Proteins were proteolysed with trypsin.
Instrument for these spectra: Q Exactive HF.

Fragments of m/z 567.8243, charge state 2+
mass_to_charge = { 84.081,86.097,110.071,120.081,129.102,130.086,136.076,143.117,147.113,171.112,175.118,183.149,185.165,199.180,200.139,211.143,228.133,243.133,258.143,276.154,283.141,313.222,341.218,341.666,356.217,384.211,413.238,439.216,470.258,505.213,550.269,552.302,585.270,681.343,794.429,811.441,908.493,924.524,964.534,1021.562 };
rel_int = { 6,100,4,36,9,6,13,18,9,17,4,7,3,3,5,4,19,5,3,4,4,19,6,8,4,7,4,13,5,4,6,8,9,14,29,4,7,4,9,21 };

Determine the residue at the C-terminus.
Lysine (K)

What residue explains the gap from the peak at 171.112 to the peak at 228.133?
The interval measures 57.021 and matches glycine (G), residue mass 57.021.

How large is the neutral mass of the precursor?
M = (m/z − 1.00728) × 2 = 1133.634 Da.

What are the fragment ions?
- 84.08: imm K-NH3
- 86.10: imm L/I
- 129.10: y1-H2O+
- 130.09: y1-NH3+
- 136.08: imm Y
- 143.12: a2+
- 147.11: y1+
- 171.11: b2+
- 200.14: a3+
- 228.13: b3+
- 243.13: int. IE
- 258.14: y2-H2O+
- 276.15: y2+
- 313.22: a4+
- 341.22: b4+
- 356.22: int. IIE
- 413.24: int. GIIE
- 439.22: y3+
- 552.30: y4+
- 681.34: y5+
- 794.43: y6+
- 964.53: y8+
- 1021.56: y9+

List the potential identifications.
LGGIIEIYEK
Estimated confidence: firm

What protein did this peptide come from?
succinate dehydrogenase (sdhA, A0ABM5M012), residues 325 to 334.

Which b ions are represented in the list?
b2, b3 and b4.